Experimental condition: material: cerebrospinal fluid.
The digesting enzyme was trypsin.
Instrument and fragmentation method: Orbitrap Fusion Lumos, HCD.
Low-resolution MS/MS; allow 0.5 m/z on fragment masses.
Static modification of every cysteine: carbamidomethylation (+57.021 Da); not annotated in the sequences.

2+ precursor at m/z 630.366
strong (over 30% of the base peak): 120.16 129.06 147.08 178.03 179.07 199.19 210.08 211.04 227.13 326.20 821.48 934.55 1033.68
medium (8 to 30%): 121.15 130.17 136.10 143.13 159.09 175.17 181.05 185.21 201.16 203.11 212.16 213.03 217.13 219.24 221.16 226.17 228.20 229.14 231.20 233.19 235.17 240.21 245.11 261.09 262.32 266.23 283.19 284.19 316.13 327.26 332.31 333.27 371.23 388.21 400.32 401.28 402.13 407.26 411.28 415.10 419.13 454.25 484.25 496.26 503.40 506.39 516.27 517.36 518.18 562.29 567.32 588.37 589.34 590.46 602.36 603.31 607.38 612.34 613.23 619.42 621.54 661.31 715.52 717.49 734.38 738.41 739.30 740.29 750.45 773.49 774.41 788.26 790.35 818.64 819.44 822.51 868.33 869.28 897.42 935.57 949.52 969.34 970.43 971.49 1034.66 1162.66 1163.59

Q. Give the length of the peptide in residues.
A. 11 residues long.

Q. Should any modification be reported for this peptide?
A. The answer is no.

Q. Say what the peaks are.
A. 120.16 -> immonium F; 227.13 -> b2; 129.06 -> y1-H2O; 199.19 -> a2; 326.20 -> b3; 821.48 -> y7; 934.55 -> y8; 1033.68 -> y9; 147.08 -> y1; 935.57 -> y8+i; 517.36 -> y9^2; 407.26 -> y3; 602.36 -> y5-NH3; 1162.66 -> y10; 822.51 -> y7+i; 411.28 -> a4 or y7^2; 621.54 -> p-H2O^2; 619.42 -> y5; 506.39 -> y4; 1163.59 -> y10+i; 734.38 -> y6

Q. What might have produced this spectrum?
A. PEVISDLVFLK (99%)

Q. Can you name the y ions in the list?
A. y1, y3, y4, y5, y6, y7, y8, y9 and y10.